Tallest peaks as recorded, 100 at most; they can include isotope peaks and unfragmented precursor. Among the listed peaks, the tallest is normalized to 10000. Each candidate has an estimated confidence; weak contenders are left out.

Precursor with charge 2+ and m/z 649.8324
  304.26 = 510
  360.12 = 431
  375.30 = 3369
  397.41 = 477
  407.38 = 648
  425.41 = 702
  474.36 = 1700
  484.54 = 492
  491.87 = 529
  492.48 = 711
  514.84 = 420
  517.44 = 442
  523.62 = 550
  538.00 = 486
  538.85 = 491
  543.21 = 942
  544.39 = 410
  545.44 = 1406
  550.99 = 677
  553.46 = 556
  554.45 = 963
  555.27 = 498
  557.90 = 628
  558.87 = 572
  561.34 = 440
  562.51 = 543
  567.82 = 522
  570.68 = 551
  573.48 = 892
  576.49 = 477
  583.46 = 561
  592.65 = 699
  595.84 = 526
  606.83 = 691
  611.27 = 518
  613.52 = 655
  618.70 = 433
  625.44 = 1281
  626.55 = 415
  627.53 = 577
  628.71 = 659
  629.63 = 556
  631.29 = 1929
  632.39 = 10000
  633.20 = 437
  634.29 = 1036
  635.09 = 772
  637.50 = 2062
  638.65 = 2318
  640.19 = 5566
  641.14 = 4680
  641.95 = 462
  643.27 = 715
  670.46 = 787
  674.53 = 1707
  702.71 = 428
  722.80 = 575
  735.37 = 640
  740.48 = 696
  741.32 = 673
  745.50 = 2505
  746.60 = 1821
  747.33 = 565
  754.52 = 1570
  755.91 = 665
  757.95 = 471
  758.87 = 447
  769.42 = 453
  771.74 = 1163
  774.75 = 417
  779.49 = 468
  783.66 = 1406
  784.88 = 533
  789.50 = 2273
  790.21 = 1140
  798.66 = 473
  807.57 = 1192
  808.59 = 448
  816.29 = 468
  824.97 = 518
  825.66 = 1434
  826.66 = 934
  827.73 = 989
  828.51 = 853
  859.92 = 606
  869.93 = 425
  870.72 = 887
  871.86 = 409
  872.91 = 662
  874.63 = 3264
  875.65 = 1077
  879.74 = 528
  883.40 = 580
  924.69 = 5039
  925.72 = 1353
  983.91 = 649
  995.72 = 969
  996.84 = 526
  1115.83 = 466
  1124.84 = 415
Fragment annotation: 304.26 y2, 375.30 y3, 397.41 a4, 407.38 b4-H2O, 425.41 b4, 474.36 y4, 545.44 y5, 554.45 b5, 625.44 b6, 626.55 b6 isotope, 674.53 y6, 745.50 y7, 754.52 b7, 807.57 b8-H2O, 825.66 b8, 826.66 b8 isotope, 874.63 y8, 875.65 y8 isotope, 924.69 b9, 925.72 b9 isotope, 995.72 b10, 996.84 b10 isotope
Rank 1: [-17.0265]-QLTVEAEAVAER (99%)
Molecular formula: C55H91N15O21 | Calculated mass: 1297.6514 Da | Precursor error: -0.9 ppm | Matched intensity: 31% | Backbone bonds with an ion: 7 of 11 | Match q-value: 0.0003

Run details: Source species: Selaginella moellendorffii. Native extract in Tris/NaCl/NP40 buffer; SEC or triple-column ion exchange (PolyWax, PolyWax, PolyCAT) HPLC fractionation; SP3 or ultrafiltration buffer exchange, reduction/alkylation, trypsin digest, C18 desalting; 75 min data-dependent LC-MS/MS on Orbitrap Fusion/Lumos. Sample conditions: run type: fraction series; material: green tissue; extract: native protein extract, size exclusion chromatography; fraction: SEC fraction 04. Proteins were subjected to digestion with trypsin. Run on Orbitrap Fusion Lumos. MS2 resolution: low (0.5 m/z tolerance).